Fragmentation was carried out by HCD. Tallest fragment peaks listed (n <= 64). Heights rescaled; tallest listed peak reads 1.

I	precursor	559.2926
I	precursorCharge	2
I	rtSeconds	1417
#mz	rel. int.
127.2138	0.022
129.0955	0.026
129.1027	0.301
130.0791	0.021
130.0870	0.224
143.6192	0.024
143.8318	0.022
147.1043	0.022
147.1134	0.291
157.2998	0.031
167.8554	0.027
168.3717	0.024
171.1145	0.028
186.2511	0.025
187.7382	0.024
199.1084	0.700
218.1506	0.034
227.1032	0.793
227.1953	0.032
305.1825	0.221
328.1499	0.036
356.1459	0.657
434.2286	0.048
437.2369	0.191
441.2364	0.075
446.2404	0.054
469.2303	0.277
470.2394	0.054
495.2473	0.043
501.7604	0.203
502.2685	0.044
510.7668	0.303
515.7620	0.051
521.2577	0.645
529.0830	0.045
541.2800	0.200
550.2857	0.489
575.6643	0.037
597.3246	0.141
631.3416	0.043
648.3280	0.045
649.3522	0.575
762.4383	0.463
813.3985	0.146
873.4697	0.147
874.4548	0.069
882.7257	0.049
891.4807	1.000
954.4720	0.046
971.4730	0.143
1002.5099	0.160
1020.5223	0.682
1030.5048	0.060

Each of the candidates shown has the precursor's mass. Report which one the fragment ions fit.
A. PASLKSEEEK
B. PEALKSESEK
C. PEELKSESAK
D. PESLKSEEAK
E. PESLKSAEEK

Answer: C
Counting the matched b and y ions gives 4 for A, 7 for B, 17 for C, 8 for D and 7 for E.

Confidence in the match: almost certain
Peak assignments: 129.10 is y1-H2O | 130.09 is y1-NH3 | 147.11 is y1 | 199.11 is a2 | 218.15 is y2 | 227.10 is b2 | 305.18 is y3 | 328.15 is a3 | 356.15 is b3 | 434.23 is y4 | 437.24 is y8-H2O^2 | 441.24 is a4 | 446.24 is y8^2 | 469.23 is b4 | 501.76 is y9-H2O^2 | 510.77 is y9^2 | 521.26 is y5 | 550.29 is precursor-H2O^2 | 597.32 is b5 | 631.34 is y6-H2O | 649.35 is y6 | 762.44 is y7 | 813.40 is b7 | 873.47 is y8-H2O | 874.45 is y8-NH3 | 891.48 is y8 | 971.47 is b9 | 1002.51 is y9-H2O | 1020.52 is y9